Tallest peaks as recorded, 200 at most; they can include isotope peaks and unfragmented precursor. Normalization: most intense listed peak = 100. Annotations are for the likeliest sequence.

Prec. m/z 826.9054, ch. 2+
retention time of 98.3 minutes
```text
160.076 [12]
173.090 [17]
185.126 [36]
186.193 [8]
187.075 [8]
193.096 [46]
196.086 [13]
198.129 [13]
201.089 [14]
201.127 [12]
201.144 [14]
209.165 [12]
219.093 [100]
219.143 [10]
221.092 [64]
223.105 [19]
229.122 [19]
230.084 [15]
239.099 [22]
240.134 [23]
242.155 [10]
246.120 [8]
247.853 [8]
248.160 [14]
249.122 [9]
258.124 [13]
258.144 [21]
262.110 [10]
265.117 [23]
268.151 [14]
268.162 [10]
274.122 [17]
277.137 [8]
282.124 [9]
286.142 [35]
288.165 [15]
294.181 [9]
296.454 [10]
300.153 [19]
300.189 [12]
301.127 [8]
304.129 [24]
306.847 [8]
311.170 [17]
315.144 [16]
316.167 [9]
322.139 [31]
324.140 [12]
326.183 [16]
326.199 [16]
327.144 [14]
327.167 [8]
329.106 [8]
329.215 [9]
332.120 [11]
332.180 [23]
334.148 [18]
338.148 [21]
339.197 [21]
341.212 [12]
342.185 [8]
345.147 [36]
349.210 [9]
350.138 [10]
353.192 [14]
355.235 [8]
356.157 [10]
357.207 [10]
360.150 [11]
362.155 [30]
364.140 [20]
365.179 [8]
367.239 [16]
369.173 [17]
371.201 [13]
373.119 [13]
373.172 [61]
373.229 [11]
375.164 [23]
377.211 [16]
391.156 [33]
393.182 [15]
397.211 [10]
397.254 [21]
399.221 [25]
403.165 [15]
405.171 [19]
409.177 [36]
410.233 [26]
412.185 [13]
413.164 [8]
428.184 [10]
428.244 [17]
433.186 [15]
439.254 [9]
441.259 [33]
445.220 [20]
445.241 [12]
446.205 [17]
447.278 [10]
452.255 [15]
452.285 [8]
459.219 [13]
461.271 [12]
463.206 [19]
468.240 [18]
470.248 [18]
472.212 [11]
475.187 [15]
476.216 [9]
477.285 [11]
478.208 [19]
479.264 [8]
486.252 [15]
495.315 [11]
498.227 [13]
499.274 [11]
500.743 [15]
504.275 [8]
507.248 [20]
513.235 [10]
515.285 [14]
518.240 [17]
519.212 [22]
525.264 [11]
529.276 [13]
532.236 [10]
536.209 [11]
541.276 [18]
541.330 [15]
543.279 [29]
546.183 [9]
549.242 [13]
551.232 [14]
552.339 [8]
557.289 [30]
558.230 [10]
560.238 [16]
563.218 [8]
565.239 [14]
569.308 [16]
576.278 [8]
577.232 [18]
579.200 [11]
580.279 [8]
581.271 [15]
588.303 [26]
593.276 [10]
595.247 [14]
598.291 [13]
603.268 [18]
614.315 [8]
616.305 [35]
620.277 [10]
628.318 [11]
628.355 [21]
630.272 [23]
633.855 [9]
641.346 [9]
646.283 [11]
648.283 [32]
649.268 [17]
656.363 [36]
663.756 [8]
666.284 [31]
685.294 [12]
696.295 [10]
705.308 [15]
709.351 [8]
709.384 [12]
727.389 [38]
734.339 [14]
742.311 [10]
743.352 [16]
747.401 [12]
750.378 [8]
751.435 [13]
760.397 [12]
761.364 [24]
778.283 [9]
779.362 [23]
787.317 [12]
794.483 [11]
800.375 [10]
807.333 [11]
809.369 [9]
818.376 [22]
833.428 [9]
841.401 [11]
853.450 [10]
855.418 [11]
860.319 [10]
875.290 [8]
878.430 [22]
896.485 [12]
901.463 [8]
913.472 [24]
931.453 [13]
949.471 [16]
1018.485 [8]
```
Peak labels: 219.093 y2 | 332.180 y3 | 518.240 y5 | 221.092 b2 | 322.139 b3 | 409.177 b4 | 595.247 b5 | 666.284 b6 | 779.362 b7 | 949.471 b9 | 201.089 y2-H2O | 304.129 b3-H2O | 391.156 b4-H2O | 577.232 b5-H2O | 648.283 b6-H2O | 761.364 b7-H2O | 818.376 b8-H2O | 931.453 b9-H2O | 1018.485 b10-H2O | 193.096 a2 | 240.134 internal GLS-H2O | 258.144 internal GLS | 300.153 internal ADL | 300.189 internal LSV | 355.235 internal AIGL | 373.172 internal SVAD | 375.164 internal TSW | 399.221 internal VADL
Leading candidate: GYTSWAIGLSVADLAE (0.80); GYTSWAIGLSVADIAE (0.20)
Neutral mass: 1651.796 Da

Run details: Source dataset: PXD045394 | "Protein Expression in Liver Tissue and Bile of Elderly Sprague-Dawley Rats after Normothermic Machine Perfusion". This sample is of Rattus norvegicus origin. Sample conditions: strain: Sprague-Dawley; material: liver tissue. The enzyme used for digestion was trypsin. Analysis was carried out on impact II.